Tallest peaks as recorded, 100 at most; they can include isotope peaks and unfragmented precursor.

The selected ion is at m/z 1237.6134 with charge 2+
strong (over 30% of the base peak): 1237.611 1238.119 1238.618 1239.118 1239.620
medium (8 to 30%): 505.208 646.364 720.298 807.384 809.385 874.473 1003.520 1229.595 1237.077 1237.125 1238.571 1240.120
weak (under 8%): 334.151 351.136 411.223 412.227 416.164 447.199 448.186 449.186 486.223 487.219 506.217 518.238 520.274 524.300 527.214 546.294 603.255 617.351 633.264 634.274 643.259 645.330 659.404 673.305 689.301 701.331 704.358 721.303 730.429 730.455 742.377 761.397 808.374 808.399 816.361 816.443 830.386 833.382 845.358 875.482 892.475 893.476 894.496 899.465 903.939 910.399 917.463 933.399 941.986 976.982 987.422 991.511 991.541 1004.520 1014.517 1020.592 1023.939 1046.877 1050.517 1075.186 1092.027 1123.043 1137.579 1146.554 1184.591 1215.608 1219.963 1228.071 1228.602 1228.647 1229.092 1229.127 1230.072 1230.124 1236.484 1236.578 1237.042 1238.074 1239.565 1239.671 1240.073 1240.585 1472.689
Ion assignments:
351.136 y3
448.186 y4
505.208 y5
633.264 y6
720.298 y7
833.382 y8
1146.554 y11
646.364 b5
761.397 b6
874.473 b7
1003.520 b8
1215.608 b10
816.361 y8-NH3
976.982 b17-NH3(2+)
1184.591 b21-NH3(2+)
1228.602 parent-H2O(2+)
1229.127 parent-NH3(2+)
1237.611 parent(2+)
721.303 y7+i
875.482 b7+i
1004.520 b8+i
1238.119 parent(2+)+i
1238.618 parent(2+)+2i
1239.118 parent(2+)+3i
Best match: RFQTIDIEPDIEALLSQGPSC[Propionamide]A
Match confidence: secure
Modifications: propionamide on C21; Formula: C107H172N28O37S; Theoretical neutral mass: 2473.2159 Da; Error: -1.5 ppm; Share of listed intensity explained: 52%; Bonds covered: 12 of 21; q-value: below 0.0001; Protein: Glutathione peroxidase 1 (GPX1, P07203); Residues: 182-203; Protein's organism: Homo sapiens; Order not shown by the fragments: R1-I5, P9-D10, E12-L14, S20-A22

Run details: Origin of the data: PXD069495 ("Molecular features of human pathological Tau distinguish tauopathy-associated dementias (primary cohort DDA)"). The biological source of the sample is Homo sapiens. Cortex homogenised, sarkosyl-insoluble fraction isolated by ultracentrifugation, FASP trypsin digestion with acrylamide alkylation, C18 desalting; nanoElute C18 90 min gradient on timsTOF Pro in DDA-PASEF mode. Conditions of this sample: material: cerebral cortex; clinical group: chronic traumatic encephalopathy; extract: sarkosyl-insoluble fraction. The proteins had been digested by trypsin. Acquired on timsTOF Pro.